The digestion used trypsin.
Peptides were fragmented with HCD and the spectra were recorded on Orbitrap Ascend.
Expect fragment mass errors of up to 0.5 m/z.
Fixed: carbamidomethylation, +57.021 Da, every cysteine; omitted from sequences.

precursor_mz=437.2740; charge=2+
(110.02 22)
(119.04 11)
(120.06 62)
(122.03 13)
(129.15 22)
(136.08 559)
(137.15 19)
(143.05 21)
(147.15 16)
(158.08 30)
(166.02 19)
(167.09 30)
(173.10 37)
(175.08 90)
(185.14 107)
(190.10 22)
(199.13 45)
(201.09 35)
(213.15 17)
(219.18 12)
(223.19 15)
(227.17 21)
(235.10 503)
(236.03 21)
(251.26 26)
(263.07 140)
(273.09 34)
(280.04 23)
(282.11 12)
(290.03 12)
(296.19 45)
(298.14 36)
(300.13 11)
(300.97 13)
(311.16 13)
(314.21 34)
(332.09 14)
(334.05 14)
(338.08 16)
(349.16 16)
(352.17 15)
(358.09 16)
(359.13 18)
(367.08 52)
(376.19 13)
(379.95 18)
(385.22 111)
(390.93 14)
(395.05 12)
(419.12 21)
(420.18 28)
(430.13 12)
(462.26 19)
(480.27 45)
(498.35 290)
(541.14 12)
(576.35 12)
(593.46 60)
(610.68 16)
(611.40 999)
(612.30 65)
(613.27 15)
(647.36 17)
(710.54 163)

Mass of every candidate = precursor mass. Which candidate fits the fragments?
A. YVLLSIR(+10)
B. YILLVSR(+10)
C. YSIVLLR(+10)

A (YVLLSIR(+10)). In terms of matched b and y ions, the counts are 9 for A, 2 for B and 5 for C.

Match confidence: near certain
Identified fragments: y1-H2O 167.09 | y1 185.14 | a2 235.10 | b2 263.07 | y2 298.14 | y3 385.22 | y4-H2O 480.27 | y4 498.35 | y5-H2O 593.46 | y5 611.40 | y5 M+1 612.30 | y6 710.54